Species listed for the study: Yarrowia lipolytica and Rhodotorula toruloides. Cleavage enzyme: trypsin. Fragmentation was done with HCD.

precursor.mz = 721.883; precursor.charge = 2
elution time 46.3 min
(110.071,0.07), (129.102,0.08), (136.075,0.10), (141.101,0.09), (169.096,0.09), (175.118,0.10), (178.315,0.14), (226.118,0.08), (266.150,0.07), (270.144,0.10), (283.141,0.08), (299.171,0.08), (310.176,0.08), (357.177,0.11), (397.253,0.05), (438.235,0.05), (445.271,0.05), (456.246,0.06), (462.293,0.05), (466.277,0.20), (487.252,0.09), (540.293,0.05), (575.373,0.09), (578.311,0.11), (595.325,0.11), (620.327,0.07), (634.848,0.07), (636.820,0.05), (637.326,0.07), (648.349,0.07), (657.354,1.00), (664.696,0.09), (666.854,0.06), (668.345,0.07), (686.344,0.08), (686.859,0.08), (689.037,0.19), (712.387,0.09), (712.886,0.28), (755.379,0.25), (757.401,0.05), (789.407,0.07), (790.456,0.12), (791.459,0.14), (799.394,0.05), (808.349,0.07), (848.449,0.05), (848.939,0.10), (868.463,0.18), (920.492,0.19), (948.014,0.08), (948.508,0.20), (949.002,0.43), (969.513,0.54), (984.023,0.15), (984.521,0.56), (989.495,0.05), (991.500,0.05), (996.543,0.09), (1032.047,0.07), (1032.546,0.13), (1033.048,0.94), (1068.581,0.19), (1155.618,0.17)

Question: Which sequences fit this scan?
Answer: SSLSVTLSQDHLR, 0.99

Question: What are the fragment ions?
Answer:
175.118  y1
540.293  y4
668.345  y5
755.379  y6
868.463  y7
969.513  y8
1068.581  y9
1155.618  y10
578.311  y10^2+
634.848  y11^2+
270.144  b3-H2O
357.177  b4-H2O
456.246  b5-H2O
757.401  b8-H2O
712.886  parent-H2O^2+
110.071  imm. H